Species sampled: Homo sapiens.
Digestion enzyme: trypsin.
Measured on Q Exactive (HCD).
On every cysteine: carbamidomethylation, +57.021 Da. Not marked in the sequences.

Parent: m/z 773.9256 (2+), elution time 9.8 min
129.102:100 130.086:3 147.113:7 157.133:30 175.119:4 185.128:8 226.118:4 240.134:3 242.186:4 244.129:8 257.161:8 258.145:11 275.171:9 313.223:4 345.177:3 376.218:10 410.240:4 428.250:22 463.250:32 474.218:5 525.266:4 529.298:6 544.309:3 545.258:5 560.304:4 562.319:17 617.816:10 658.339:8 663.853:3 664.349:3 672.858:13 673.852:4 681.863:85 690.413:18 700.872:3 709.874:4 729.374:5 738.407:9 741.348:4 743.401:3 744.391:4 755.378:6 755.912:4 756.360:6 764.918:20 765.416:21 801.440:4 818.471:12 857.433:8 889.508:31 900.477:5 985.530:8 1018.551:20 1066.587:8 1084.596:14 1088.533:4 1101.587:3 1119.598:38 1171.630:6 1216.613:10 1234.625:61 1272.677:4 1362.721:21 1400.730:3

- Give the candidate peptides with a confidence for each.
  AIKDTEAQKVSTQK (firm)

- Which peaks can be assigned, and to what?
  129.102 y1-18, 130.086 y1-17, 147.113 y1, 157.133 a2, 185.128 b2, 242.186 int(IK), 244.129 int(KD), 257.161 y2-18, 258.145 y2-17, 275.171 y2, 313.223 b3, 345.177 int(KDT), 376.218 y3, 410.240 b4-18, 428.250 b4, 463.250 y4, 474.218 int(KDTE), 529.298 b5, 544.309 y5-18, 560.304 y10^2+, 562.319 y5, 617.816 y11^2+, 658.339 b6, 672.858 y12-18^2+, 681.863 y12^2+, 690.413 y6, 700.872 b13^2+, 729.374 b7, 738.407 y13^2+, 764.918 parent-18^2+, 765.416 parent-17^2+, 801.440 y7-17, 818.471 y7, 857.433 b8, 889.508 y8, 985.530 b9, 1018.551 y9, 1066.587 b10-18, 1084.596 b10, 1101.587 y10-18, 1119.598 y10, 1171.630 b11, 1216.613 y11-18, 1234.625 y11, 1272.677 b12, 1362.721 y12, 1400.730 b13

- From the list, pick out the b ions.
  b2, b3, b4, b5, b6, b7, b8, b9, b10, b11, b12 and b13.

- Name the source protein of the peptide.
  Titin (TTN, Q8WZ42), residues 33870 to 33883.

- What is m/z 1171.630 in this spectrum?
  That's b11 at m/z 1171.630, in other words the first 11 residues (AIKDTEAQKVS), charge 1+.